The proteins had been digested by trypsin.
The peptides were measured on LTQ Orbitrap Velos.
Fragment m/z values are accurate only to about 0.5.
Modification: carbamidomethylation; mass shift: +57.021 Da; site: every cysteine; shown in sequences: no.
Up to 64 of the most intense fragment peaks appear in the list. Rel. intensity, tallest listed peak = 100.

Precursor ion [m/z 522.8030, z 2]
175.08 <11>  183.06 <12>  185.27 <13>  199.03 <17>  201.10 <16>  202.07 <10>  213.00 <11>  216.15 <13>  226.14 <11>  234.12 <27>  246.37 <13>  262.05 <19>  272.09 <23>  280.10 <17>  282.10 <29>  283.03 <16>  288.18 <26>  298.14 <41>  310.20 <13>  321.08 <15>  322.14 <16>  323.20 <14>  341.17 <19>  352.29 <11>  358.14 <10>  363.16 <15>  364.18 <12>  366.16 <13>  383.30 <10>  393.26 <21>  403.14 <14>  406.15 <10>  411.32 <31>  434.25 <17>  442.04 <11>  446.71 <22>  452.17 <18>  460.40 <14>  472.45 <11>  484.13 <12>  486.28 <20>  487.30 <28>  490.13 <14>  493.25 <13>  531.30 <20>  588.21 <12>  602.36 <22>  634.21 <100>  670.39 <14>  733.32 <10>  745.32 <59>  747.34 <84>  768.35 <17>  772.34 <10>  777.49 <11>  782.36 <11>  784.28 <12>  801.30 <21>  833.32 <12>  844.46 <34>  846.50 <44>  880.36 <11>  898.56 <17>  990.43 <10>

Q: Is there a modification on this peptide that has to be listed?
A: No.

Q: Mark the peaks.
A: b2 (199.03), y2 (262.05), b3-H2O (280.10), b3 (298.14), y3 (363.16), a4 (383.30), b4-H2O (393.26), b4 (411.32), y4 (434.25), y9++ (472.45), y6 (634.21), y7 (747.34), y8 (846.50), b9-H2O (880.36), b9 (898.56)

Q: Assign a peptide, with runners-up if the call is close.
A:
1) TPVLLSATDK (99%)

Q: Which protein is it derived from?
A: Proteasome regulatory non-ATPase subunit, putative (CGC20_26000, A0A3S7X246), residues 872 to 881; it is shared, with other genes numbering 1.